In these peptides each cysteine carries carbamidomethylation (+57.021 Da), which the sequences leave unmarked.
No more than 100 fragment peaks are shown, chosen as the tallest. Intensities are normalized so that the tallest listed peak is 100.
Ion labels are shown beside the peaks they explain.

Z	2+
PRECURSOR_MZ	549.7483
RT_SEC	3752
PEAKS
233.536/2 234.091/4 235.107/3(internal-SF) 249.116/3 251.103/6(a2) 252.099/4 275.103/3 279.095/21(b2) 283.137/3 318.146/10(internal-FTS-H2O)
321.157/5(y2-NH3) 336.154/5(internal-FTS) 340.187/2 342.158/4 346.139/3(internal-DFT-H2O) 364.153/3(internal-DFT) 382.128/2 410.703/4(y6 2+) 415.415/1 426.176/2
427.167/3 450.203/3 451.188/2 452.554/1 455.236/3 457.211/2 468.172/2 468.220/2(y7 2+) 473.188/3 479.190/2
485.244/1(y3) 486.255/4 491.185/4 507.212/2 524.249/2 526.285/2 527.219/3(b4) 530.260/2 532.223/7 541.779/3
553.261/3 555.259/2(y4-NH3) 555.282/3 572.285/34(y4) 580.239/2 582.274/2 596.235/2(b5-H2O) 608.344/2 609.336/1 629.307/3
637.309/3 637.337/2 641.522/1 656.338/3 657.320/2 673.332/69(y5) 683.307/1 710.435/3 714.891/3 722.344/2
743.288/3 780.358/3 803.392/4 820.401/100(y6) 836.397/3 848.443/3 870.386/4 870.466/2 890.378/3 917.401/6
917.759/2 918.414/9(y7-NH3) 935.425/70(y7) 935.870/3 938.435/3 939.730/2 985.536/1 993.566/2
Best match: YDFTSFYR
Confidence: confident, 99%
Other possibilities: none in contention
Mods: none
Calculated mass: 1097.4818 Da
Mass error: +0.2 ppm
Explained intensity: 69%
Protein match: Iron complex outermembrane recepter protein (SAMN05444388_10372, A0A1M5KGD8)
Location: 429-436
Organism: Flavobacterium johnsoniae
Residues whose order the peaks leave open: F6-R8

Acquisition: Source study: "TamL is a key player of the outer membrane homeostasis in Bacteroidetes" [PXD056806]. The sample was sourced from Flavobacterium johnsoniae. Sample details: medium: CYE medium. The digest was prepared with trypsin. Measured on timsTOF Pro.